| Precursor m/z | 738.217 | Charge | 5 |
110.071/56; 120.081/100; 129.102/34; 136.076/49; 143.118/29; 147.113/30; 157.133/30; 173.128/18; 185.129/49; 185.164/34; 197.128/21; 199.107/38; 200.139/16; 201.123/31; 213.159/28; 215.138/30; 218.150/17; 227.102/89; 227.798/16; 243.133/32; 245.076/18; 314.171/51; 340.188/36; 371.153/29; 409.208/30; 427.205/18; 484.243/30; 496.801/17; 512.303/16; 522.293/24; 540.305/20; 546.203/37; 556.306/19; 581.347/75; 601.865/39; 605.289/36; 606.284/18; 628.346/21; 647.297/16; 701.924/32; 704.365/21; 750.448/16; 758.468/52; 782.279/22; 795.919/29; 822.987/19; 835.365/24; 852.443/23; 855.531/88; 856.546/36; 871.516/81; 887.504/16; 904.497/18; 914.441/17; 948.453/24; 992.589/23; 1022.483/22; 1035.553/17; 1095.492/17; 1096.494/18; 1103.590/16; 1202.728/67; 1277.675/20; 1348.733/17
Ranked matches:
- IAELEMGLLHLQQNIEIPEISLPIHPIITNVAK (good, 90%)
Modified residues: none
Share of listed intensity explained: 53%
Bonds covered: 12 of 32
Protein match: Cytoplasmic dynein 1 heavy chain 1 (Dync1h1, Q9JHU4)
Location: 184-216
Organism: Mus musculus
Peak identities: 110.071 is imm(H) | 129.102 is y1-H2O | 147.113 is y1 | 157.133 is a2 | 185.129 is b2 | 197.128 is int IT-H2O | 199.107 is int PE-CO | 200.139 is y2-H2O | 201.123 is y2-NH3 | 215.138 is int IT | 218.150 is y2 | 227.102 is int PE | 243.133 is int EL | 314.171 is b3 | 340.188 is int EIP | 496.801 is y9++ | 540.305 is int PEISL | 581.347 is y16+++ | 601.865 is y11++ | 701.924 is y13++ | 795.919 is b14++ | 822.987 is y15++ | 855.531 is y8 | 871.516 is y16++ | 992.589 is y9 | 1202.728 is y11 | 1348.733 is b12

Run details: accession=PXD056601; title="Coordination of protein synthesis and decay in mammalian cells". The sample originates from Mus musculus. The proteins had been digested by trypsin. Run on Orbitrap Exploris 480, fragmented with HCD.